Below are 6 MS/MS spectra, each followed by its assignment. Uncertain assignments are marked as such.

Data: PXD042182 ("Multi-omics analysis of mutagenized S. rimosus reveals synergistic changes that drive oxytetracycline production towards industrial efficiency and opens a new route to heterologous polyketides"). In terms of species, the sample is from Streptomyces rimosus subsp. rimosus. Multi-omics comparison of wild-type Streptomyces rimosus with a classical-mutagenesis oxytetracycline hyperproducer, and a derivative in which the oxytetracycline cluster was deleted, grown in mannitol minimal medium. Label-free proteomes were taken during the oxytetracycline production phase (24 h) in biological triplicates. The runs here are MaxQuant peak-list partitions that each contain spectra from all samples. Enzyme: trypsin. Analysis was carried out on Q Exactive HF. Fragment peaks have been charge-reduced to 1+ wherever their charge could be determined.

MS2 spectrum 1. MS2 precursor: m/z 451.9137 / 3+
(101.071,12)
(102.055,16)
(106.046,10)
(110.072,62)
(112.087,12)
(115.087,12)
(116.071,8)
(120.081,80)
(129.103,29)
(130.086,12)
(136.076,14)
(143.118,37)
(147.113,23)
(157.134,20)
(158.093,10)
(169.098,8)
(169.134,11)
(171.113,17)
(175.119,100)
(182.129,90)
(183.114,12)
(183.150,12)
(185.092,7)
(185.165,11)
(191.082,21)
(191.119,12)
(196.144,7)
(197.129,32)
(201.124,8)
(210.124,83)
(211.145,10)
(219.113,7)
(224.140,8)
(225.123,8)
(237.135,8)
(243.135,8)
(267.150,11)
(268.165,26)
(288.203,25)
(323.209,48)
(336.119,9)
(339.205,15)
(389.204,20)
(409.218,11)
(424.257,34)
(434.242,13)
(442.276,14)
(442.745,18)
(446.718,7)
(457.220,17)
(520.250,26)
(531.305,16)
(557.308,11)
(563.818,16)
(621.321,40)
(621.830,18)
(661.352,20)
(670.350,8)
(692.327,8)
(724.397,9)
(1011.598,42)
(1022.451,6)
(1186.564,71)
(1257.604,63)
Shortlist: unknown

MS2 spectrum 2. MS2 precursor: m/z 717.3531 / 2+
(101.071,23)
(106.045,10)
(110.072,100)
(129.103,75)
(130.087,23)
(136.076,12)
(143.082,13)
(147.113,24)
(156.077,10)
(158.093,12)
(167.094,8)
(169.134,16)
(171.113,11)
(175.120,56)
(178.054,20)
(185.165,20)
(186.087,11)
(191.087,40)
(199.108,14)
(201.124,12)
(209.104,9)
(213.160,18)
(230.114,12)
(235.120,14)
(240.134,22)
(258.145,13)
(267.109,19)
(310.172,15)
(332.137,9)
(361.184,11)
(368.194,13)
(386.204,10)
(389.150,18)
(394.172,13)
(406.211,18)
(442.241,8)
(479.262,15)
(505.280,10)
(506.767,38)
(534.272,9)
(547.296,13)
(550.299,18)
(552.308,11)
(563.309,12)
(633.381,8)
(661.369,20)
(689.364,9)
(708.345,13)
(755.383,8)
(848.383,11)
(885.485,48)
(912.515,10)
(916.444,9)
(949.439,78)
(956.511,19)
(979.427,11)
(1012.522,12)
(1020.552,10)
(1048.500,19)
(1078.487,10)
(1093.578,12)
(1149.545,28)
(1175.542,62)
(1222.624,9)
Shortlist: no peptide assigned

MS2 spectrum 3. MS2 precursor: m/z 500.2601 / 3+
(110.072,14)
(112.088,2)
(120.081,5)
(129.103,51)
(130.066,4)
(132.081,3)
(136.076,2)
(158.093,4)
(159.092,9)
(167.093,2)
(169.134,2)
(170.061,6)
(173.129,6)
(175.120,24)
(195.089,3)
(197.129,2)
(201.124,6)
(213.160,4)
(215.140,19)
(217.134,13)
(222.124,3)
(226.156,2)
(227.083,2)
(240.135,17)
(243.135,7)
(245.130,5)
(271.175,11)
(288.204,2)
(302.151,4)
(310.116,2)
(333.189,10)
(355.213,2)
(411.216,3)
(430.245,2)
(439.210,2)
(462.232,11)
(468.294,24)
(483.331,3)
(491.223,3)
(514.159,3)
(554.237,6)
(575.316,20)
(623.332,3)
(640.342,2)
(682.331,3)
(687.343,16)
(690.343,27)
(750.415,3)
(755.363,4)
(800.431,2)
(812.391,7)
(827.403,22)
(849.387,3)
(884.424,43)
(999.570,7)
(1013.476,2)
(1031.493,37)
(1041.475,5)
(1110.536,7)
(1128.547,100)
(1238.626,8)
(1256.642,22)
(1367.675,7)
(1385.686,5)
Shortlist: not identified

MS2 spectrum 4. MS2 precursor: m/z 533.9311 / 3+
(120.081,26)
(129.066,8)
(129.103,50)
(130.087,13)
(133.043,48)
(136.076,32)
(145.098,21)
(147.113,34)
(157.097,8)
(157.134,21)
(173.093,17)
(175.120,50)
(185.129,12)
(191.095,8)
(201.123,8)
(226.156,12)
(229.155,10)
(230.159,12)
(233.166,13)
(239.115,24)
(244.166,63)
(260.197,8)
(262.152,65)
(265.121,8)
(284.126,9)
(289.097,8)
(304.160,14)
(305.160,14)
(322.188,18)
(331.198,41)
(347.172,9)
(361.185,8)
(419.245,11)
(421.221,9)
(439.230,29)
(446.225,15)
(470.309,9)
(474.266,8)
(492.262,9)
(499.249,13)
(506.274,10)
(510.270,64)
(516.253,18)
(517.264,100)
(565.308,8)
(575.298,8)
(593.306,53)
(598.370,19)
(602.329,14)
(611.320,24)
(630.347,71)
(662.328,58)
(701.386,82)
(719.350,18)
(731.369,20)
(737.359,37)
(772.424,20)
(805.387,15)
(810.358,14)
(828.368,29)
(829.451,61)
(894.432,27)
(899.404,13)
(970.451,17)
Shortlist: unassigned

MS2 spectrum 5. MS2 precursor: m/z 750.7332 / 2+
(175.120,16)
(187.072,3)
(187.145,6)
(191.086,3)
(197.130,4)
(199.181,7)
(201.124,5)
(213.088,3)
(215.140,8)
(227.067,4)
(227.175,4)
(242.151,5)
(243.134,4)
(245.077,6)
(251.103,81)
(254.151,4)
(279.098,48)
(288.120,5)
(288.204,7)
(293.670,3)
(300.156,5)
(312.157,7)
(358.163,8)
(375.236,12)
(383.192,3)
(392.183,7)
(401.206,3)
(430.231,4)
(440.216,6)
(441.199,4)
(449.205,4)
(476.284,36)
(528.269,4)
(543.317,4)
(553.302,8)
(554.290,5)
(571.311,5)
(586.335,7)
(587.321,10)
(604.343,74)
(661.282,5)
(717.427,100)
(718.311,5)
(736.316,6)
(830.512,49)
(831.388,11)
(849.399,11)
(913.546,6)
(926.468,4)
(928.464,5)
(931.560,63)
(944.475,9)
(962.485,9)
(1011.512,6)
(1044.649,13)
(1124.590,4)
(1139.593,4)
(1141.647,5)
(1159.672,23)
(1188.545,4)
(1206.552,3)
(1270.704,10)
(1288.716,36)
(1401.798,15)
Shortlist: none found

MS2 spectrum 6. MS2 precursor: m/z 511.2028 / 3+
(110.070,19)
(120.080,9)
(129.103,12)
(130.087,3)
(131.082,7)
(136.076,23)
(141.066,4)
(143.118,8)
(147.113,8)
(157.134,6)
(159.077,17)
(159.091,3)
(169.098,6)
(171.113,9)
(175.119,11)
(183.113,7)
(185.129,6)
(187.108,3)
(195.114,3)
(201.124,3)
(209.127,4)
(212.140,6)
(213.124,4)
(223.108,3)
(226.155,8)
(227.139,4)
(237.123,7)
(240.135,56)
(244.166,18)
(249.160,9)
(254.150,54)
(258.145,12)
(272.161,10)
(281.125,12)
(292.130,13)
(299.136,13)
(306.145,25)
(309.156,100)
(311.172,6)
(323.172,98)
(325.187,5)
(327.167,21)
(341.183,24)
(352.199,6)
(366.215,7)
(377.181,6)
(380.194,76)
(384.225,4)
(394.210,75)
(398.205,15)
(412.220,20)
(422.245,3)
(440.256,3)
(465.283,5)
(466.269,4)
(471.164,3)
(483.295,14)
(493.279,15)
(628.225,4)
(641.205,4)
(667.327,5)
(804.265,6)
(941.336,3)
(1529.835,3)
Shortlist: no peptide assigned